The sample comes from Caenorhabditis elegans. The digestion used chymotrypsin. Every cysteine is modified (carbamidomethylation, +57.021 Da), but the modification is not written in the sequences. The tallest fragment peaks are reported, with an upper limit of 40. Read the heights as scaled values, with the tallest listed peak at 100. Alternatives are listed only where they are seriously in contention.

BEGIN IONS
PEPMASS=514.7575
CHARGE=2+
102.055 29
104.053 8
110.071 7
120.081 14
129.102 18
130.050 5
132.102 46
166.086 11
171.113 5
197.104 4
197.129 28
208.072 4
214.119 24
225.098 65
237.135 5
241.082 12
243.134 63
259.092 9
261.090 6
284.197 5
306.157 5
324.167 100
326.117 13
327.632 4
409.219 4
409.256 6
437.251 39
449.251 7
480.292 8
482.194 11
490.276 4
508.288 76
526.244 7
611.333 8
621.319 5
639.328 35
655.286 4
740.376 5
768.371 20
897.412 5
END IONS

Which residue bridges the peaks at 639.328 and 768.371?
Observed 129.043, residue mass 129.043, matched to glutamate (E).

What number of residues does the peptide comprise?
Residue count: 9.

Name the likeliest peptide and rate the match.
SHVIAMEEL [0.99]

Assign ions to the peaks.
m/z 132.10: y1+
m/z 225.10: b2+
m/z 324.17: b3+
m/z 437.25: b4+
m/z 508.29: b5+
m/z 639.33: b6+
m/z 768.37: b7+
m/z 897.41: b8+
m/z 243.13: y2-H2O+
m/z 306.16: b3-H2O+
m/z 490.28: b5-H2O+
m/z 621.32: b6-H2O+
m/z 197.10: a2+
m/z 409.26: a4+
m/z 480.29: a5+
m/z 611.33: a6+
m/z 740.38: a7+
m/z 237.14: int. HV
m/z 241.08: int. EE-H2O
m/z 259.09: int. EE
m/z 261.09: int. ME
m/z 284.20: int. VIA
m/z 102.06: imm E
m/z 104.05: imm M
m/z 110.07: imm H

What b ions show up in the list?
b2, b3, b4, b5, b6, b7 and b8.

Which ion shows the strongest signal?
What appears at m/z 324.167 is b3+, namely the first 3 residues (SHV), charge 1+.

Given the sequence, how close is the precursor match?
By calculation the m/z is 514.7577, which means an error of -0.4 ppm.